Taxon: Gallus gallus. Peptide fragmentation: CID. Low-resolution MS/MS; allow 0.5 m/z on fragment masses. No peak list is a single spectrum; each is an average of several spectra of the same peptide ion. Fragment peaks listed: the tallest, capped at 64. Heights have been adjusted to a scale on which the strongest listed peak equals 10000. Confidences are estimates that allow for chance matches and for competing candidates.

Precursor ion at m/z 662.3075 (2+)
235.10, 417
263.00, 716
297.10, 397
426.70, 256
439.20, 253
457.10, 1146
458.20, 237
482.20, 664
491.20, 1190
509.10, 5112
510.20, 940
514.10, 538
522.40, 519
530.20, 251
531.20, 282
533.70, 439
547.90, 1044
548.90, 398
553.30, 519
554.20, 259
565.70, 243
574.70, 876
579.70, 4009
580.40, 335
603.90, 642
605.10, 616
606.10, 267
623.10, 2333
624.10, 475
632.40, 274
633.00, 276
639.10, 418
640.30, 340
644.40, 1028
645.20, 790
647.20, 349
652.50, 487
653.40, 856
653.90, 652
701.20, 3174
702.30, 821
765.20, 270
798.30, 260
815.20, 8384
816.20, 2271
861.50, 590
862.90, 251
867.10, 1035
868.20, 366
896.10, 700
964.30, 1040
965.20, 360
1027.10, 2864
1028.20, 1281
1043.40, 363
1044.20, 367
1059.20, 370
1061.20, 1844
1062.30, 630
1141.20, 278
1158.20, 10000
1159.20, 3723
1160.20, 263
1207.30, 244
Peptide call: YVPPPFNPDMF
Estimated probability: 99%
PTMs: none; Bonds covered: 7 of 10; Source protein: Albumin (ALB, P19121); Organism: Gallus gallus; Order not fixed by the main ion series: Y1-V2, P5-F6, P8-D9
Assigned peaks:
  235.10 a2
  263.00 b2
  297.10 y2
  439.20 b4-H2O
  457.10 b4
  458.20 b4 M+1
  509.10 y4
  510.20 y4 M+1
  623.10 y5
  624.10 y5 M+1
  653.40 precursor-H2O++
  701.20 b6
  702.30 b6 M+1
  798.30 b7-NH3
  815.20 b7
  816.20 b7 M+1
  867.10 y7
  868.20 y7 M+1
  964.30 y8
  965.20 y8 M+1
  1043.40 y9-H2O
  1044.20 y9-NH3
  1061.20 y9
  1062.30 y9 M+1
  1158.20 b10
  1159.20 b10 M+1